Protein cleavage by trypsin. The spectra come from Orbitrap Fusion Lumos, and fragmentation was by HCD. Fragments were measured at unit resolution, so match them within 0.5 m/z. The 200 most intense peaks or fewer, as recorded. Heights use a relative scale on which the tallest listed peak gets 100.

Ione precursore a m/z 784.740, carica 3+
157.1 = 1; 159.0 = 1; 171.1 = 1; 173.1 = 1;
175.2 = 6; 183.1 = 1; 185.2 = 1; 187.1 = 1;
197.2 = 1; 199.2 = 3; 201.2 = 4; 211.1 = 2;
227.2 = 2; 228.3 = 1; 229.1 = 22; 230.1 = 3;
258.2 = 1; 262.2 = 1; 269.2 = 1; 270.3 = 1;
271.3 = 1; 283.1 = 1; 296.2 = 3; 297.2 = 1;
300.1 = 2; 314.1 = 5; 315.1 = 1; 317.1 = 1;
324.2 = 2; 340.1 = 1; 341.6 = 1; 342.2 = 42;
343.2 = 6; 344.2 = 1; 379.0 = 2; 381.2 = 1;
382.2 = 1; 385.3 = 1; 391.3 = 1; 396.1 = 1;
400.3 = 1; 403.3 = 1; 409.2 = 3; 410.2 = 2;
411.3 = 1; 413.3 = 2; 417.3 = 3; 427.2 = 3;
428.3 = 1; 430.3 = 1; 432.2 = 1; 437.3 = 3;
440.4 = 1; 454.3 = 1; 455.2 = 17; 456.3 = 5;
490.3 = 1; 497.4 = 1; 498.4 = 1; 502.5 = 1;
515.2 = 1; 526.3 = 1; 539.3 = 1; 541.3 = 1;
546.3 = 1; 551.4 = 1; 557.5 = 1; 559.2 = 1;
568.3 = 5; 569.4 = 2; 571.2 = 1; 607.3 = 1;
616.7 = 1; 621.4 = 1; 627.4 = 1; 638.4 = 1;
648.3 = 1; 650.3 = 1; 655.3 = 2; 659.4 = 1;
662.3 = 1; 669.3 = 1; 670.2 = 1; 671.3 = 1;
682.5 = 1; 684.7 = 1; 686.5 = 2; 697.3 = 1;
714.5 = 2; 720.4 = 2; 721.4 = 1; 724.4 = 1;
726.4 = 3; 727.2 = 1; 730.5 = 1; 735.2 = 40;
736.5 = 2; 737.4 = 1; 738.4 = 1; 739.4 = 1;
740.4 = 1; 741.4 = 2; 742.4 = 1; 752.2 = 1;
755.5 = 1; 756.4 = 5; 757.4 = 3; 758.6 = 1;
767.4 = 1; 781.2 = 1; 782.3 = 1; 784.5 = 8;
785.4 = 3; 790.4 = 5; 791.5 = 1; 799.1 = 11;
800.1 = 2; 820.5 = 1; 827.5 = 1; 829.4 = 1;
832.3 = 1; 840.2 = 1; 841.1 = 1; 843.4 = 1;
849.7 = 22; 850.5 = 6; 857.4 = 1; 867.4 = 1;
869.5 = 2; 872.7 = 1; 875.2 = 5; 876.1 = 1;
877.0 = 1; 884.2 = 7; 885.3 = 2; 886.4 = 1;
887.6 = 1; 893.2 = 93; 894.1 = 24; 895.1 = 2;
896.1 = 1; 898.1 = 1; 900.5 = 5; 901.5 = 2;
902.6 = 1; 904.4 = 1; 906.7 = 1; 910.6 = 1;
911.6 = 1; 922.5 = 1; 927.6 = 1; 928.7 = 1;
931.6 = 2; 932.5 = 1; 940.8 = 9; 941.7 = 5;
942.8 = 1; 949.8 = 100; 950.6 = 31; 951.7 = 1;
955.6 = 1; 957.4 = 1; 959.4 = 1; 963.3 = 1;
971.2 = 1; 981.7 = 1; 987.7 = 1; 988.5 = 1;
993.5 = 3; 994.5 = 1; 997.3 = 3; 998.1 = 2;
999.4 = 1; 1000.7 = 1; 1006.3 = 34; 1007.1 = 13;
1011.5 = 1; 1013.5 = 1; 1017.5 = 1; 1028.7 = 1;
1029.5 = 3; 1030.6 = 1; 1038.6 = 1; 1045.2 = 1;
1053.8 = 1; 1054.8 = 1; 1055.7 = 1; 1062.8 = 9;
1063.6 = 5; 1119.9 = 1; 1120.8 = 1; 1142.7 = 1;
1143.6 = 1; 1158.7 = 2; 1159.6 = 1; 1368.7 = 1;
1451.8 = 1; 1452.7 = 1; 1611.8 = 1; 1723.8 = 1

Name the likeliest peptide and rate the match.
  [Acetyl]-ADLLLSTQPGREEGSPLELER (0.85)
  something else (0.15)

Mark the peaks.
y1 175.2
y3 417.3
y8 900.5
y9 1029.5
y12^2 686.5
y13^2 735.2
y15^2 849.7
y16^2 893.2
y17^2 949.8
y18^2 1006.3
y19^2 1062.8
b2 229.1
b3 342.2
b4 455.2
b5 568.3
y17-18^2 940.8
b3-18 324.2
b4-18 437.3
a2 201.2
a3 314.1
a4 427.2
y14^2 or b15^2 799.1
b4+i 456.3
b5+i 569.4
y8+i 901.5
y9+i 1030.6

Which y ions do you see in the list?
y1, y3, y8, y9, y12, y13, y15, y16, y17, y18 and y19.

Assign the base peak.
m/z 949.8 is y17^2: the last 17 residues (LSTQPGREEGSPLELER), charge 2+.

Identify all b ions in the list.
b2, b3, b4 and b5.